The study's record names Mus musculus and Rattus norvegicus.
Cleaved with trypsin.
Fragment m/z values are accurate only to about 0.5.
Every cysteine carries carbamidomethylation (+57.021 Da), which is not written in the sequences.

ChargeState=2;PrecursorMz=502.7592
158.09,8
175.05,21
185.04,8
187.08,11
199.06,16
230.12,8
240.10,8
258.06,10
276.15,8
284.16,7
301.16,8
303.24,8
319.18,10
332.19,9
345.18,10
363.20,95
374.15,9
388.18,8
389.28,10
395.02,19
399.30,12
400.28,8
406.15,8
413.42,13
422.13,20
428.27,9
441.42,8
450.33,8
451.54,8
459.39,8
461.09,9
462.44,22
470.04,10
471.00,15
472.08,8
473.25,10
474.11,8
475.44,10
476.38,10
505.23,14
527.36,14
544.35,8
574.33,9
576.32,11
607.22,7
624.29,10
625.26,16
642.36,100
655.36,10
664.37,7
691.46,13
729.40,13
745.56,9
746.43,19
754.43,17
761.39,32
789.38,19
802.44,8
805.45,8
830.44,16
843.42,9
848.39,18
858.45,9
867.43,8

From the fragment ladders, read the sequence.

Precursor m/z = 502.7592, charge = 2+, neutral mass = 1003.504 Da.

y ladder, read from the C-terminal end, beginning with water plus a proton (19.018):
y1 175.05: +156.03 = R
y2 276.15: +101.10 = T
y3 363.20: +87.05 = S
y? 664.37: +301.17 = a gap, perhaps D + W
y? 761.39: +97.02 = P
y? 848.39: +87.00 = S
Gap between the last y ion and the whole peptide (MH+): 156.12 = R

b fragments, read from the N-terminus, starting with one proton (1.007):
b? 428.27: +427.26 = an unassigned stretch
b? 527.36: +99.09 = V
b? 642.36: +115.00 = D
b? 729.40: +87.04 = S
b? 830.44: +101.04 = T
What remains between the final b ion and the whole peptide (MH+, less water)? 156.06 = R

Between the cleavages of b 428.27 and y 664.37, by the precursor mass: 87.12 = S

The assignment is RSPSVDSTR, and calculation gives its mass as 1003.505 Da.

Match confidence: secure, 99%
Annotation: 642.36 is b6, 363.20 is y3, 761.39 is y7, 175.05 is y1, 848.39 is y8, 830.44 is b8, 527.36 is b5, 729.40 is b7, 345.18 is y3-H2O, 624.29 is b6-H2O, 428.27 is b4, 276.15 is y2, 802.44 is a8, 158.09 is y1-NH3, 664.37 is y6